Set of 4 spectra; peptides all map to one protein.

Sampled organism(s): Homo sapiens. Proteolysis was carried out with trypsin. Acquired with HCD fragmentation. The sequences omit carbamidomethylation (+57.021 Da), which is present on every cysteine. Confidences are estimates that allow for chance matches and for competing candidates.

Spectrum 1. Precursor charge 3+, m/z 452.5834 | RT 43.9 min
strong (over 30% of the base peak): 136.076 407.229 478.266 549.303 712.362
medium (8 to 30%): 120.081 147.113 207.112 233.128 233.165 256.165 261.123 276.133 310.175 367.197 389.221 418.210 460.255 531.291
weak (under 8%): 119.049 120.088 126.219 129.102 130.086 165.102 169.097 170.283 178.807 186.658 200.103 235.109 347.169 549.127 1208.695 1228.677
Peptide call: IFQAALYAAPYK
How sure: 0.99
Fragment assignments:
ion	m/z
y1	147.113
y2	310.175
y3	407.229
y4	478.266
y5	549.303
y6	712.362
b3	389.221
b4	460.255
b5	531.291
y1-H2O	129.102
y1-NH3	130.086
a2	233.165
int AP	169.097
int QA	200.103
int YA-CO	207.112
int PY-CO	233.128
int YA	235.109
int AAL	256.165
int PY	261.123
int FQ	276.133
int FQA	347.169
int FQAA	418.210
imm(F)	120.081
imm(Y)	136.076

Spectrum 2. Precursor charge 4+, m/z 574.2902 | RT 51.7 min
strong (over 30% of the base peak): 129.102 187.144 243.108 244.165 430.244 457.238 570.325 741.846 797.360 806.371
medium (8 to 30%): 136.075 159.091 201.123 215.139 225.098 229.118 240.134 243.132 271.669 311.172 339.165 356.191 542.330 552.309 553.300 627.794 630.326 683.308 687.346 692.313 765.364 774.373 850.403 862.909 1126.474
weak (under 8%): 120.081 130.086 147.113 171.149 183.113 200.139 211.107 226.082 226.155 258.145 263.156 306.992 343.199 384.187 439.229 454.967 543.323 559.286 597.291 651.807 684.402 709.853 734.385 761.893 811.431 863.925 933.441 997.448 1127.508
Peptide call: TLQNILEVEKEM[+15.9949]YGAEWPK
How sure: 0.99
Fragment assignments:
ion	m/z
y1	147.113
y2	244.165
y3	430.244
y4	559.286
y5	630.326
y6	687.346
y7	850.403
y8	997.448
y9	1126.474
y10++	627.794
y11++	692.313
y12++	741.846
y13++	806.371
y14++	862.909
b2	215.139
b3	343.199
b4	457.238
b5	570.325
y1-H2O	129.102
y1-NH3	130.086
y2-H2O	226.155
y8-CH4SO	933.441
y11-H2O++	683.308
y12-CH4SO++	709.853
y13-CH4SO++	774.373
y13-H2O++	797.360
b4-H2O	439.229
b5-H2O	552.309
b5-NH3	553.300
a2	187.144
a5	542.330
int EV-CO	201.123
int EV-H2O	211.107
int EV	229.118
int EK-H2O	240.134
int QN	243.108
int LE	243.132
int EK	258.145
int LQN	356.191
imm(Y)	136.075
imm(W)	159.091

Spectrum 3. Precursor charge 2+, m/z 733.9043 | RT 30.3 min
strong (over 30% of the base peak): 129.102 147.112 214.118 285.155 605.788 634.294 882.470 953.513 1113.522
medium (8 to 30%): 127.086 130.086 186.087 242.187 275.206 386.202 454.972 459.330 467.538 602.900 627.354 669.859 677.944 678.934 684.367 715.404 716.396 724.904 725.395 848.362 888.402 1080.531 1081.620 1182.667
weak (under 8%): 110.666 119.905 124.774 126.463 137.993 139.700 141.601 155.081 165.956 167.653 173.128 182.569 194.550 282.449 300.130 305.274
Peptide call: VNATKAYEMALKK
How sure: 0.99
Fragment assignments:
ion	m/z
y1	147.112
y2	275.206
y4	459.330
y7	882.470
y8	953.513
y9	1081.620
y10	1182.667
y11++	627.354
y12++	684.367
b2	214.118
b3	285.155
b4	386.202
y1-H2O	129.102
y1-NH3	130.086
parent-H2O++	724.904
parent-NH3++	725.395

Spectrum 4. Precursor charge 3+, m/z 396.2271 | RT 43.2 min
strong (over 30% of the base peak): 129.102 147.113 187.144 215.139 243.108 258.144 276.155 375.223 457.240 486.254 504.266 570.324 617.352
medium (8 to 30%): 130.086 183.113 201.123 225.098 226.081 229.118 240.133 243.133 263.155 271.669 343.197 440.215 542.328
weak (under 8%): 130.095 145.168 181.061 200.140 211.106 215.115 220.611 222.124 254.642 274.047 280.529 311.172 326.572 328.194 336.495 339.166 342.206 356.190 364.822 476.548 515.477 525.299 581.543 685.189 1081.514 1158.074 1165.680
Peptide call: TLQNILEVEK
How sure: 0.99
Fragment assignments:
ion	m/z
y1	147.113
y2	276.155
y3	375.223
y4	504.266
y5	617.352
b2	215.139
b3	343.197
b4	457.240
b5	570.324
y1-H2O	129.102
y1-NH3	130.086
y2-H2O	258.144
y4-H2O	486.254
b4-NH3	440.215
a2	187.144
a5	542.328
int EV-CO	201.123
int EV-H2O	211.106
int QN-CO	215.115
int EV	229.118
int QN	243.108
int LE	243.133
int LQN	356.190

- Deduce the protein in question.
  Glycolipid transfer protein (GLTP, Q9NZD2).

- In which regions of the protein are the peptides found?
  TLQNILEVEK (69-78), TLQNILEVEKEMYGAEWPK (69-87), VNATKAYEMALKK (126-138), IFQAALYAAPYK (147-158).

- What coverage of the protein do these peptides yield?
  A total of 44 of 209 residues (21%).